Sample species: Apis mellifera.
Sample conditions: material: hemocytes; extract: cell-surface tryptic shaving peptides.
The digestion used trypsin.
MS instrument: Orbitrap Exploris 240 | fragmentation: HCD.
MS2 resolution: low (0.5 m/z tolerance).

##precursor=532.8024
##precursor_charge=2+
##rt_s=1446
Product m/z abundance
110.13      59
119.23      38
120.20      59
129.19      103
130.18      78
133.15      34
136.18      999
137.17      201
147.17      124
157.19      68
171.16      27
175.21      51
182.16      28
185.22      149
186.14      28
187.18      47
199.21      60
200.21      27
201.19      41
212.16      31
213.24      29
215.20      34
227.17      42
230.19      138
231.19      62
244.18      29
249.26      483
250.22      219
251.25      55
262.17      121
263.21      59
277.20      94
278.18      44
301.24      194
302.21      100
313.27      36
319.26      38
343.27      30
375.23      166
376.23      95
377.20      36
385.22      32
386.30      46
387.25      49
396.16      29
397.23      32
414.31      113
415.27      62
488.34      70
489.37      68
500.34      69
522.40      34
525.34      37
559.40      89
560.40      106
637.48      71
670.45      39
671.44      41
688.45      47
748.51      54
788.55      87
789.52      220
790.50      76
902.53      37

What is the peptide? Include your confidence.
YLTQAILDK (prob. 0.99)

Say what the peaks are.
a2: 249.26
y3: 375.23
y1: 147.17
y2: 262.17
b5-NH3: 560.40
y1-H2O: 129.19
b2: 277.20
y5: 559.40
y7: 788.55
y6-NH3: 670.45
y2-H2O: 244.18

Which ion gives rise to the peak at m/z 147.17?
Identity of m/z 147.17: y1 - the last residue (K), charge 1+.

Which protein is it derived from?
Collagen alpha-1(IV) chain isoform X1 (LOC725926, A0A7M7G9D4), residues 432 to 440.